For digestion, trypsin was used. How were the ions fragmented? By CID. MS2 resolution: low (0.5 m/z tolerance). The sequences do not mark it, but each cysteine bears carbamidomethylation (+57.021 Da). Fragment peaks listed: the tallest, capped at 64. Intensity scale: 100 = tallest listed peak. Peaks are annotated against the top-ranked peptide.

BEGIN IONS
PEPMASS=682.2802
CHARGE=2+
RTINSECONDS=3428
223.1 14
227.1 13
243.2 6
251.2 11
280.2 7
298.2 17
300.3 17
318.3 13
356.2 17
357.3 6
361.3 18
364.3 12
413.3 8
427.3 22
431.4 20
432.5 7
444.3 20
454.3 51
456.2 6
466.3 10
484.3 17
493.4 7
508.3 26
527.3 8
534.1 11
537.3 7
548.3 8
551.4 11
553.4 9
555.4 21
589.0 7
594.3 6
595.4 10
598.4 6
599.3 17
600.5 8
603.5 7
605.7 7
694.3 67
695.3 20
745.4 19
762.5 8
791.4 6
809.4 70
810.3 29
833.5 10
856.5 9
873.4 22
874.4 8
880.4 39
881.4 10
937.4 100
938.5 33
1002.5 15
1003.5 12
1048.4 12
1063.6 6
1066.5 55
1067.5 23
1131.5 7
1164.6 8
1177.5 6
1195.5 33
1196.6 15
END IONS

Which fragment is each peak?
y2 361.3; y3 508.3; y5 694.3; y6 809.4; y7 880.4; y8 937.4; y9 1066.5; y10 1195.5; y10(2+) 598.4; b3 298.2; b4 427.3; b5 484.3; b6 555.4; b9 856.5; b10 1003.5; y6-H2O 791.4; y10-H2O 1177.5; b3-H2O 280.2; b5-H2O 466.3; b6-H2O 537.3; a5 456.2; a6 527.3; y5 iso1 695.3; y6 iso1 810.3; y7 iso1 881.4; y8 iso1 938.5; y9 iso1 1067.5; y10 iso1 1196.6

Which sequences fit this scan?
- APEEGADGEM(+15.99)WR (99%)

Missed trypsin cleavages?
Missed sites: 0.